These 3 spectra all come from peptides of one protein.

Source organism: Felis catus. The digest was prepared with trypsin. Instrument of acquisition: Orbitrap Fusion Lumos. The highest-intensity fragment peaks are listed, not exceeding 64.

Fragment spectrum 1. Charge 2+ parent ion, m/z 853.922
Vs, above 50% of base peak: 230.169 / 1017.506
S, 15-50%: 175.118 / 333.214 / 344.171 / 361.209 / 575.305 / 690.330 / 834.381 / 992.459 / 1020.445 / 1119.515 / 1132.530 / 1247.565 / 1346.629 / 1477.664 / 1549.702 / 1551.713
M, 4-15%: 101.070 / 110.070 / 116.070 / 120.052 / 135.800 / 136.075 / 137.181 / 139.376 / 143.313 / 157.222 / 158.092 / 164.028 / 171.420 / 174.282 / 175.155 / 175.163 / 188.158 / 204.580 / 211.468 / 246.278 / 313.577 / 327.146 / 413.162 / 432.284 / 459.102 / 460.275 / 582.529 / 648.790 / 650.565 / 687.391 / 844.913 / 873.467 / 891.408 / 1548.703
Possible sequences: {"[+229.1629]-MVDDGSGEVQVWR": "99%"}
Peaks accounted for: 1017.51 (y9), 230.17 (intact tag), 1020.45 (b8), 690.33 (b4), 1346.63 (b11), 1132.53 (y10), 1247.57 (b10), 361.21 (b1), 575.31 (b3), 175.12 (y1), 344.17 (y2-NH3), 1119.52 (b9), 834.38 (b6), 333.21 (a1), 844.91 (p-H2O^2), 460.28 (b2), 687.39 (y5), 432.28 (a2), 891.41 (b7), 158.09 (y1-NH3), 101.07 (immonium Q)

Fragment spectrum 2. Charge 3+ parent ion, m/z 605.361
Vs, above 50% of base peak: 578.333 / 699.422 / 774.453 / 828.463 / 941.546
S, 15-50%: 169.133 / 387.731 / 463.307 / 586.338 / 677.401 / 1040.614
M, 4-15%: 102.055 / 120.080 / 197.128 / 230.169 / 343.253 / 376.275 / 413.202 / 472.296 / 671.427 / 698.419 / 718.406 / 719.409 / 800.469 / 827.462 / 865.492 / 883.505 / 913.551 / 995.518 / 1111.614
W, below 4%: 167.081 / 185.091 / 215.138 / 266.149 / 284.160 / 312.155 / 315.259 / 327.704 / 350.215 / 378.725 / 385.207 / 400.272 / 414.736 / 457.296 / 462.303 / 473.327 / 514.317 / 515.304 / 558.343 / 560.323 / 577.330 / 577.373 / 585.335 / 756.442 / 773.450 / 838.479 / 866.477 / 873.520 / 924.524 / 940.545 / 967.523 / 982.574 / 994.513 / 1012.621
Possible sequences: {"[+229.1629]-IENLELVPVDSK[+229.1629]": "99%"}
Peaks accounted for: 828.46 (b5), 774.45 (y5), 699.42 (b4), 941.55 (b6), 578.33 (y3), 586.34 (b3), 463.31 (y2), 387.73 (y5^2), 169.13 (internal-VP-CO), 677.40 (y4), 1040.61 (b7), 230.17 (intact tag), 376.28 (y1), 671.43 (a4), 197.13 (internal-VP), 800.47 (a5), 102.06 (immonium E), 913.55 (a6), 472.30 (b2), 343.25 (b1), 312.16 (internal-PVD), 756.44 (y5-H2O), 1012.62 (a7), 558.34 (a3), 560.32 (y3-H2O), 873.52 (y6), 378.73 (y5-H2O^2), 315.26 (a1), 924.52 (b6-NH3)

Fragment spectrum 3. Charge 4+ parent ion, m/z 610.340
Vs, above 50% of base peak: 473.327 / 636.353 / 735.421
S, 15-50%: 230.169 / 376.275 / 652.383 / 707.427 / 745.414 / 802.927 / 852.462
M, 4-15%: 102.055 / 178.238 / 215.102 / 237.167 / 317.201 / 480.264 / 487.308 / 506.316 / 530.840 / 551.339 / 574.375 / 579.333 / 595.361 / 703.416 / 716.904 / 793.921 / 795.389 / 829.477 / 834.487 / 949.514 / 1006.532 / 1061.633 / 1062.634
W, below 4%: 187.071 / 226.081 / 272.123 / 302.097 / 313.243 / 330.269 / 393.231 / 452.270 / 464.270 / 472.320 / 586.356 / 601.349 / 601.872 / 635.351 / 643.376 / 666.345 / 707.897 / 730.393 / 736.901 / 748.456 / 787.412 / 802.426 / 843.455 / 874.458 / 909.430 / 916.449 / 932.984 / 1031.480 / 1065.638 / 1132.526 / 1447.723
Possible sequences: {"[+229.1629]-SYVGVVDGENEK[+229.1629]ETPK[+229.1629]": "99%"}
Peaks accounted for: 636.35 (b4), 735.42 (b5), 473.33 (y2), 802.93 (y10^2), 745.41 (y9^2), 230.17 (intact tag), 652.38 (y7^2), 376.28 (y1), 707.43 (a5), 852.46 (y11^2), 480.26 (b2), 579.33 (b3), 834.49 (b6), 530.84 (y5^2), 793.92 (y10-H2O^2), 237.17 (y2^2), 949.51 (b7), 574.38 (y3), 703.42 (y4), 716.90 (y8^2), 595.36 (y6^2), 317.20 (b1), 215.10 (internal-VD), 551.34 (a3), 102.06 (immonium E), 487.31 (internal-EK[+229.1629]), 1006.53 (b8), 736.90 (y9-NH3^2), 843.46 (y11-H2O^2), 601.35 (internal-NEK[+229.1629]), 643.38 (y7-H2O^2), 586.36 (y6-H2O^2), 730.39 (internal-ENEK[+229.1629]), 452.27 (a2), 187.07 (internal-GE), 707.90 (y8-H2O^2), 272.12 (internal-VDG), 932.98 (b13^2), 302.10 (internal-DGE)

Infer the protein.
Villin-1 (VIL1, A0ABI7YPH3).

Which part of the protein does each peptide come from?
SYVGVVDGENEKETPK (206-221), MVDDGSGEVQVWR (392-404), IENLELVPVDSK (405-416).

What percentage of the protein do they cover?
The sequence coverage is 41 of 827 residues, equal to 5%.